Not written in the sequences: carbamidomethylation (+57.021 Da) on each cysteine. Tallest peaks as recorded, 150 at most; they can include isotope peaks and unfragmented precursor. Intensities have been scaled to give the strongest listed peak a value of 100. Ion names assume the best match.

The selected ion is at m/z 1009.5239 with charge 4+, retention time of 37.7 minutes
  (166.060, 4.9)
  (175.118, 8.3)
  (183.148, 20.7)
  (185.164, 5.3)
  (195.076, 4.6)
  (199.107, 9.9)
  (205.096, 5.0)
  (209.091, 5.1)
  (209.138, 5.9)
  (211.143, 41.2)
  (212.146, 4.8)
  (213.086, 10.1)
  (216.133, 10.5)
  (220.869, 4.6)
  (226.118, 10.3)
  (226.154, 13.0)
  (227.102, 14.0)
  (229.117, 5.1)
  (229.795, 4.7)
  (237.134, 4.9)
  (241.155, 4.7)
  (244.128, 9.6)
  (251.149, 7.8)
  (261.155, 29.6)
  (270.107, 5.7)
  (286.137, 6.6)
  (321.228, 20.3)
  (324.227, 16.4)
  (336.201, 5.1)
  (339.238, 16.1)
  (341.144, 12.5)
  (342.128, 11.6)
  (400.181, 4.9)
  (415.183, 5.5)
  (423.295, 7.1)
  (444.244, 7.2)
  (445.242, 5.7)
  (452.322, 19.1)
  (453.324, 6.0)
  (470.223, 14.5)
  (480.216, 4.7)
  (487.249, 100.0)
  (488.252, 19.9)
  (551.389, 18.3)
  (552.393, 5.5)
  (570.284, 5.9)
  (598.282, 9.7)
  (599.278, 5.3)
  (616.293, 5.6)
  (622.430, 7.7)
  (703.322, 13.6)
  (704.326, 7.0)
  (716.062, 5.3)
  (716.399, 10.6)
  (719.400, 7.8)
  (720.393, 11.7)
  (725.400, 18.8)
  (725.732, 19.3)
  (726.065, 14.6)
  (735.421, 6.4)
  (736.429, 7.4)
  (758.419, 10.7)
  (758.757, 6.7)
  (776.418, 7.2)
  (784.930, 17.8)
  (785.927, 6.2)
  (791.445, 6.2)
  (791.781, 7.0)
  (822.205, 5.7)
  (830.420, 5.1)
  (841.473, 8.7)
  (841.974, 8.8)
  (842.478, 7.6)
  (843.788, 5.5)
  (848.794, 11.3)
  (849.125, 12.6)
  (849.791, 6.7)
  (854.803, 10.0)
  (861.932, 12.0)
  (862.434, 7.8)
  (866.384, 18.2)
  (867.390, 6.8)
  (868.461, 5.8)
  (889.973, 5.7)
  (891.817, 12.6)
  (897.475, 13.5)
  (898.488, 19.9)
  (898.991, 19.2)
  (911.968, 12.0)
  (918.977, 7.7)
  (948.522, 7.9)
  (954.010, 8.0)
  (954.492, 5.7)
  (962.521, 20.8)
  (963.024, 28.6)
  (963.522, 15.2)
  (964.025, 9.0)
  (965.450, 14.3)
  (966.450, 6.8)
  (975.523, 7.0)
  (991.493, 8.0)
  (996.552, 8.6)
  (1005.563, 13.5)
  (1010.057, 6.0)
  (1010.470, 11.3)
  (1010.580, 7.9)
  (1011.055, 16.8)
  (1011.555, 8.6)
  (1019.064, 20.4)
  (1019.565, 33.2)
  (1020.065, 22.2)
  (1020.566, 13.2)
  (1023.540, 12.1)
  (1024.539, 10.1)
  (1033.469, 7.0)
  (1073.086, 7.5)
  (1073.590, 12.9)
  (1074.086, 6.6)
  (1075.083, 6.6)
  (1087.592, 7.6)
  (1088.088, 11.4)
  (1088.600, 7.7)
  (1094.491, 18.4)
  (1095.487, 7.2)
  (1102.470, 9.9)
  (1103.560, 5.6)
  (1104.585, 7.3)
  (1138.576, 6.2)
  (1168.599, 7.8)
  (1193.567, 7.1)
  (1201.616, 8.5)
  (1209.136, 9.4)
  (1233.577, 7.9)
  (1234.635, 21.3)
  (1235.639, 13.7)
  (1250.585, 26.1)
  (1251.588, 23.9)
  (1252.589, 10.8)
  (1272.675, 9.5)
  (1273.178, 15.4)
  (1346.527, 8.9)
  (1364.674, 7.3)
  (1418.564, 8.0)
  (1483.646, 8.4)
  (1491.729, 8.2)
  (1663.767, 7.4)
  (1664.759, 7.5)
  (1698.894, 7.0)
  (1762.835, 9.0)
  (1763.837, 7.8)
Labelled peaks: 183.148 PL-CO internal; 199.107 EP-CO internal; 209.091 EP-H2O internal; 209.138 HV-CO internal; 211.143 PL internal; 212.146 PL internal iso1; 226.154 b_2; 227.102 EP internal; 229.117 DI internal; 237.134 HV internal; 244.128 y_4++; 251.149 LH internal; 261.155 y_2; 286.137 GVE internal; 321.228 b_3-H2O; 324.227 PLL internal; 336.201 HVV internal; 339.238 b_3; 341.144 PEN internal; 400.181 VGDQ internal; 423.295 PLLV internal; 452.322 b_4; 453.324 b_4 iso1; 470.223 y_4-NH3; 487.249 y_4; 488.252 y_4 iso1; 551.389 b_5; 552.393 b_5 iso1; 598.282 y_5-H2O; 616.293 y_5; 622.430 b_6; 703.322 y_6; 704.326 y_6 iso1; 725.400 b_19+++; 725.732 b_19+++ iso1; 726.065 b_19+++ iso2; 758.419 b_20+++; 758.757 b_20+++ iso1; 776.418 b_14-NH3++; 784.930 b_14++; 791.445 b_21+++; 791.781 b_21+++ iso1; 841.473 b_15++; 841.974 b_15++ iso1; 842.478 b_15++ iso2; 848.794 b_23+++; 849.125 b_23+++ iso1; 866.384 y_7; 867.390 y_7 iso1; 889.973 b_16-NH3++; 897.475 b_8; 898.488 b_16++; 898.991 b_16++ iso1; 954.010 b_17-NH3++; 962.521 b_17++; 963.024 b_17++ iso1; 963.522 b_17++ iso2; 964.025 b_17++ iso3; 965.450 y_8; 966.450 y_8 iso1; 1019.064 b_18++; 1019.565 b_18++ iso1; 1020.065 b_18++ iso2; 1020.566 b_18++ iso3; 1087.592 b_19++; 1088.088 b_19++ iso1; 1094.491 y_9; 1095.487 y_9 iso1; 1193.567 y_10; 1250.585 y_11; 1251.588 y_11 iso1; 1252.589 y_11 iso2; 1272.675 b_23++; 1273.178 b_23++ iso1; 1491.729 y_13; 1663.767 y_15; 1664.759 y_15 iso1; 1762.835 y_16; 1763.837 y_16 iso1
Match: KPLLVACDIYRPAAINQLHVVGDQIGVEVYSEPENK
Estimated confidence: very high, 99%
Also possible: nothing close
Modifications: only the fixed ones
Elemental formula: C180H288N48O55S
Calculated mass: 4034.0935 Da
Species: Flavobacterium johnsoniae
Measured neutral mass: 4034.066 Da

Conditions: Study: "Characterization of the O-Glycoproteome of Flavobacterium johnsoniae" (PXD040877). Species of origin: Flavobacterium johnsoniae UW101. Experimental condition: strain: UW101; material: soluble fraction; extract: SDS-PAGE gel bands, trypsin digest. Digested with trypsin. Spectrometer: Orbitrap Fusion Lumos.